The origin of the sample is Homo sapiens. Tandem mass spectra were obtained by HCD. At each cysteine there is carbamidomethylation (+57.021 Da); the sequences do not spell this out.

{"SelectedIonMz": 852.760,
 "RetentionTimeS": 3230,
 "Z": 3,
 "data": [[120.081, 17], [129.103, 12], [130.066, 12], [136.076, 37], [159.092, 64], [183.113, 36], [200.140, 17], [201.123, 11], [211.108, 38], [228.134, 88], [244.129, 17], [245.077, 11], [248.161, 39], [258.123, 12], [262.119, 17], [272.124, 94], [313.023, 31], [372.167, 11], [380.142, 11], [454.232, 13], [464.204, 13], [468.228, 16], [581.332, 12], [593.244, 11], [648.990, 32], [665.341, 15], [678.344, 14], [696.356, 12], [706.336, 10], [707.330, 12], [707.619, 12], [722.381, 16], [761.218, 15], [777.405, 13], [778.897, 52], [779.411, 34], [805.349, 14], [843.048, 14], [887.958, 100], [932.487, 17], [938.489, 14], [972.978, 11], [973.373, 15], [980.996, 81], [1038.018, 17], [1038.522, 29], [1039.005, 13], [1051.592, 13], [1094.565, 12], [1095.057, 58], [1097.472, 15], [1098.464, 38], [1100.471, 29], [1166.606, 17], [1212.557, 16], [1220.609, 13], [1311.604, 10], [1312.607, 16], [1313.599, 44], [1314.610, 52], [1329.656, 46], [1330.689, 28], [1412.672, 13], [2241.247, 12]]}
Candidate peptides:
- (pyro)-QEKLNWAFNLYDINKDGYITK	fairly high, 90%
Formula: C119H174N28O35; Monoisotopic mass: 2555.2696 Da; From protein: Kv channel-interacting protein 4 (KCNIP4, Q6PIL6); Position in protein: 158-178; Precursor neutral mass: 2555.258 Da
Peak assignments:
immonium F	120.081
y1-H2O	129.103
immonium Y	136.076
immonium W	159.092
y2	248.161
internal-NWA	372.167
y5	581.332
y11^2	665.341
y6-H2O	678.344
y6	696.356
y13^2	778.897
y15^2	887.958
y8	938.489
y16^2	980.996
y17^2	1038.018
y17^2 M+1	1038.522
y9	1051.592
y18^2	1094.565
y10	1166.606
y11	1329.656